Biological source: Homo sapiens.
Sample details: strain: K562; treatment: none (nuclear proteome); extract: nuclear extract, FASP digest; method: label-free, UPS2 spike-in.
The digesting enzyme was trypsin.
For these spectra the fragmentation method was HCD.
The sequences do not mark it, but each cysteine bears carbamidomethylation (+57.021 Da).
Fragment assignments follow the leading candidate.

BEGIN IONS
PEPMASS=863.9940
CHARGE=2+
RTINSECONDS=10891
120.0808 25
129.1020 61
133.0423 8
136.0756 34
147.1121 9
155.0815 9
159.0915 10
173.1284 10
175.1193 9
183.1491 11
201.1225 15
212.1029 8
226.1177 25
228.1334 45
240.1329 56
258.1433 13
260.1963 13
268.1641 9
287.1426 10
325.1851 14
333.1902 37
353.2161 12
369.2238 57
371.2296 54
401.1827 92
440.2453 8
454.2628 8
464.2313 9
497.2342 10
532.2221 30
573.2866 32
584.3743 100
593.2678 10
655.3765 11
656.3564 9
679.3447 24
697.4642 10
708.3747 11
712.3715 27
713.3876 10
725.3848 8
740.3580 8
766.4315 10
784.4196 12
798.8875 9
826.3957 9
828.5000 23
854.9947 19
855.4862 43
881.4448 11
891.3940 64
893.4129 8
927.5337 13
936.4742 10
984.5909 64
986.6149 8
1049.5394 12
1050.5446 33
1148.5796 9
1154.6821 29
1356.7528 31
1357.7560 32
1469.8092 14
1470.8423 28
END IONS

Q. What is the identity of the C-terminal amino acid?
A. Lysine (K)

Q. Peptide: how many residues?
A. Residues: 16.

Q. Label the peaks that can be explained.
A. 129.1020 y_1-H2O, 147.1121 y_1, 228.1334 int. GIG, 240.1329 b_2-H2O, 258.1433 b_2, 260.1963 y_2, 325.1851 int. PQV, 353.2161 b_3-H2O, 371.2296 b_3, 440.2453 b_4-H2O, 573.2866 b_5, 584.3743 y_5, 697.4642 y_6, 725.3848 b_7-H2O, 828.5000 y_7, 854.9947 p-H2O++, 855.4862 p-NH3++, 984.5909 y_9, 1154.6821 y_11, 1356.7528 y_13, 1357.7560 y_13 isotope

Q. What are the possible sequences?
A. EKLSDGIGVMLPQVLK
Probability: 99%